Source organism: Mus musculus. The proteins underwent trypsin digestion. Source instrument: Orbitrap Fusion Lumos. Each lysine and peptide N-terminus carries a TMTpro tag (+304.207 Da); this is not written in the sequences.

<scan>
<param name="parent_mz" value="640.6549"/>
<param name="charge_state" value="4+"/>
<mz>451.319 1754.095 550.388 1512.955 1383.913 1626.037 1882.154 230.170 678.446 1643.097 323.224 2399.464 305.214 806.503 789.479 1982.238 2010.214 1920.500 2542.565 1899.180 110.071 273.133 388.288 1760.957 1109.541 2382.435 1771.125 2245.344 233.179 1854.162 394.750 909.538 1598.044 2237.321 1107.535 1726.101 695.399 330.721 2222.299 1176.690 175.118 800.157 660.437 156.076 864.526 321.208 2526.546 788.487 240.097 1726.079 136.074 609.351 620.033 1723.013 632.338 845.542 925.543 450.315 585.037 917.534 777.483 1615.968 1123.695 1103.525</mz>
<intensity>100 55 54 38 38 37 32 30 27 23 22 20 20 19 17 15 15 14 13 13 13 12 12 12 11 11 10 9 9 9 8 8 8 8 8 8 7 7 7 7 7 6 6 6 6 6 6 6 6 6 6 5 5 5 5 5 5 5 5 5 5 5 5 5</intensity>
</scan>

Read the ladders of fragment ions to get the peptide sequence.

The 4+ precursor at m/z 640.6549 corresponds to a neutral mass of 2558.590 Da.

The y ions, taken from the C-terminus, build up from water plus a proton (19.018):
y1 451.319: +432.301 = K(+304.21)
y2 550.388: +99.069 = V
y3 678.446: +128.058 = Q
y4 806.503: +128.057 = Q
y? 1176.690: +370.187 = an unresolved gap
Final y -> MH+: 1382.91 = an unresolved gap

b series (read from the N-terminus; start 1.007, a proton):
b? 1383.913: +1382.906 = an unresolved gap
b? 1512.955: +129.042 = E
b? 1626.037: +113.082 = L/I
b? 1754.095: +128.058 = Q
b? 1882.154: +128.059 = Q
b? 2010.214: +128.060 = Q
Last b ion to whole peptide (MH+, less water): 531.37 = tentatively K(+304.21) + V, order unknown

Partial sequence: <1382.906>ELQQQVK. L is written for L/I.

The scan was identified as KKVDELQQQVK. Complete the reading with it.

Gap 1382.906 -> (+304.21)-K(+304.21)K(+304.21)VD (1382.907)
Total: 2558.590 Da calculated, 2558.590 Da from the precursor.

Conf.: 99%
Assignments: tag ion = 305.21, y1 = 451.32, y2 = 550.39, y3-H2O = 660.44, y3 = 678.45, y4-NH3 = 789.48, y4 = 806.50, y5-NH3 = 917.53, y7 = 1176.69, b4 = 1383.91, b5 = 1512.96, a6 = 1598.04, b6 = 1626.04, a7 = 1726.10, b7 = 1754.10, a8 = 1854.16, b8 = 1882.15, b9 = 2010.21